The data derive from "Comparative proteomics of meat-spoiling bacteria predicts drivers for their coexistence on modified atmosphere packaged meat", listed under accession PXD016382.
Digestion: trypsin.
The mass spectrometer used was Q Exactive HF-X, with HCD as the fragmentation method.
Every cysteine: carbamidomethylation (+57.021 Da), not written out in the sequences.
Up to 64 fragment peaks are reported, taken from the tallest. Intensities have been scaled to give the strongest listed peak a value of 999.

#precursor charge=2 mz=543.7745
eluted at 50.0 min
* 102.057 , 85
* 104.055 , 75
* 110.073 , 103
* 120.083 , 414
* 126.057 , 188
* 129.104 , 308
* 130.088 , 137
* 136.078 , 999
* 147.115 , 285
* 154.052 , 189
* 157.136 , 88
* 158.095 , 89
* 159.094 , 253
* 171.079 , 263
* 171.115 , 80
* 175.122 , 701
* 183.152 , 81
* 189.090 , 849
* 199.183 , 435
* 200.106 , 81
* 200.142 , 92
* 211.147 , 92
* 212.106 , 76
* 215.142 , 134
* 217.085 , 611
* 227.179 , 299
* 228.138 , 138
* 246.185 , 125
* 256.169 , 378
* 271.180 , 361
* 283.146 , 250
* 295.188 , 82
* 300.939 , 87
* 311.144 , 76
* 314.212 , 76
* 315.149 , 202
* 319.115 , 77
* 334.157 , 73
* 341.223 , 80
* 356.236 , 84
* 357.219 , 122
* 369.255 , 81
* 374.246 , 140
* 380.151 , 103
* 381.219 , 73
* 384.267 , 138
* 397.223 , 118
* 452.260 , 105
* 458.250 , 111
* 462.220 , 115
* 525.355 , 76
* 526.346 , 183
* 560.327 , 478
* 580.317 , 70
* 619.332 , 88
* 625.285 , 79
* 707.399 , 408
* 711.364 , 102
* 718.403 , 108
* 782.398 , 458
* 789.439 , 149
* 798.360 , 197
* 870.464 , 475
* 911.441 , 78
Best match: SEYFWQVK
Match confidence: confident
PTMs: none
Chemical formula: C53H71N11O14
Theoretical neutral mass: 1085.5182 Da
Protein match: Protein translocase subunit SecA (secA, A0A2X0Q177)
Position in protein: 263-270
Species: Brochothrix thermosphacta
Measured neutral mass: 1085.534 Da
Order not shown by the fragments: S1-E2
What each peak is: imm. Y 136.078 | a2 189.090 | b2 217.085 | y4 560.327 | y6 870.464 | imm. F 120.083 | y5 707.399 | y1-H2O 129.104 | y1 147.115 | imm. W 159.094 | int. YF-CO 283.146 | int. WQ 315.149 | y3 374.246 | int. QV 228.138 | y1-NH3 130.088 | y2 246.185 | y3-NH3 357.219 | int. FWQ 462.220 | b3 380.151 | int. QV-CO 200.142 | imm. E 102.057 | y3-H2O 356.236 | int. YFWQ 625.285 | int. YF 311.144